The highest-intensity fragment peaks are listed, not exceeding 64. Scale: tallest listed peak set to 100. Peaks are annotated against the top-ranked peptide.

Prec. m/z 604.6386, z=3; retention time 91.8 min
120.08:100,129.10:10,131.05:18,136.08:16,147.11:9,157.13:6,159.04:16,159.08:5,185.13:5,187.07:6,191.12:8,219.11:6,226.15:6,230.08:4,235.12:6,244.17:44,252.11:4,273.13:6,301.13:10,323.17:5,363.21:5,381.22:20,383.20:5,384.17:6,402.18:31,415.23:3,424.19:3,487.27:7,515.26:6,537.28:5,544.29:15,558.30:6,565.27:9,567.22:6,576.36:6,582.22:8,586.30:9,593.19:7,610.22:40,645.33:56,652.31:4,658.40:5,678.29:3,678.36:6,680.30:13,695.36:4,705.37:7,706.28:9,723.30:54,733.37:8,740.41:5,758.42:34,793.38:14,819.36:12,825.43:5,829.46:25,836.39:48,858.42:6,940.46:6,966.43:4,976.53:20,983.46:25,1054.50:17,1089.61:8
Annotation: 147.11 -> y1 | 244.17 -> y2 | 381.22 -> y3 | 191.12 -> y3++ | 544.29 -> y4 | 645.33 -> y5 | 323.17 -> y5++ | 758.42 -> y6 | 829.46 -> y7 | 415.23 -> y7++ | 976.53 -> y8 | 1089.61 -> y9 | 159.04 -> b1 | 230.08 -> b2 | 610.22 -> b5 | 723.30 -> b6 | 836.39 -> b7 | 983.46 -> b8 | 1054.50 -> b9 | 129.10 -> y1-H2O | 226.15 -> y2-H2O | 363.21 -> y3-H2O | 740.41 -> y6-H2O | 593.19 -> b5-NH3 | 706.28 -> b6-NH3 | 819.36 -> b7-NH3 | 966.43 -> b8-NH3 | 131.05 -> a1 | 582.22 -> a5 | 157.13 -> int AL-CO | 185.13 -> int AL | 219.11 -> int FA | 235.12 -> int HP | 252.11 -> int NH | 273.13 -> int YH-CO | 301.13 -> int YH | 384.17 -> int TYH-H2O | 402.18 -> int TYH | 515.26 -> int LTYH | 120.08 -> imm. F | 136.08 -> imm. Y
First choice: [Carbamyl]-DAENHLIFALTYHPK (0.90)
Calculated mass: 1810.9002 Da
Explained intensity: 83%
Cleavages seen: 12 of 14
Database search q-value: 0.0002
Neutral mass: 1810.894 Da
Order not fixed by the main ion series: E3-H5

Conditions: Digestion of the proteins employed trypsin. How were the spectra acquired? On Orbitrap Exploris 480, using HCD.